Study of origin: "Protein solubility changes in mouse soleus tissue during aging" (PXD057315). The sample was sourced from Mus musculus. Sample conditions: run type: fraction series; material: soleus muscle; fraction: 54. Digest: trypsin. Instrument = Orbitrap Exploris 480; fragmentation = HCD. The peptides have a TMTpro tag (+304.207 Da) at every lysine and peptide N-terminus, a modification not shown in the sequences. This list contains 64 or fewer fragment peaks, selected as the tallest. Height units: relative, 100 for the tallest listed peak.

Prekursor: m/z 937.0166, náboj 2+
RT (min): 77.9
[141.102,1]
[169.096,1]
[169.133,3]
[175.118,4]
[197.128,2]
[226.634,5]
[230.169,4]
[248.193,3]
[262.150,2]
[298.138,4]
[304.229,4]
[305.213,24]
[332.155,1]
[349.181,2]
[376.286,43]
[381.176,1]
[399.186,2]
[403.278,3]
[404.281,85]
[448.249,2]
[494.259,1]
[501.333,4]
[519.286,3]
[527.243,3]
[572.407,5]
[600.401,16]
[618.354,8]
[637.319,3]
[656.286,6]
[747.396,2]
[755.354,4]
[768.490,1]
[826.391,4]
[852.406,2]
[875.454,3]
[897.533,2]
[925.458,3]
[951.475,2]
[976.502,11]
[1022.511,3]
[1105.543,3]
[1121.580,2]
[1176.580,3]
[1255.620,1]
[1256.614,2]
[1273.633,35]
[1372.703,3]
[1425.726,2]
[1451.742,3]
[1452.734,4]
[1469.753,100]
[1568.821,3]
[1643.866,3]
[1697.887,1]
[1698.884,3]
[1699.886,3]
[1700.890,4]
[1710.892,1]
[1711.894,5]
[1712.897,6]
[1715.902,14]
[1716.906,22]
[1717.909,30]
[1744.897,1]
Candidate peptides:
1. VPVPAETQEVAVSSR 99%
Modifications: only the fixed ones | Matched intensity: 75% | Backbone bonds with an ion: 14 of 14 | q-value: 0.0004 | Source protein: Nascent polypeptide-associated complex subunit alpha, muscle-specific form (Naca, P70670) | Residues: 1529-1543 | Neutral mass: 1872.019 Da | Residues the ladder does not order: none
Peak identities: y1 (175.118); y2 (262.150); y3 (349.181); y4 (448.249); y5 (519.286); y6 (618.354); y7 (747.396); y8 (875.454); y9 (976.502); y10 (1105.543); y11 (1176.580); y12 (1273.633); y12(2+) (637.319); y13 (1372.703); y14 (1469.753); b1 (404.281); b2 (501.333); b3 (600.401); b5 (768.490); b6 (897.533); y3-NH3 (332.155); y12-H2O (1255.620); y12-NH3 (1256.614); y14-H2O (1451.742); y14-NH3 (1452.734); a1 (376.286); a3 (572.407); PA-CO internal (141.102); PA internal (169.096); PV-CO internal (169.133); PV internal (197.128); PAE internal (298.138); PAET internal (399.186); PVPAE internal (494.259); PAETQ internal (527.243); PAETQE internal (656.286); tag ion (305.213)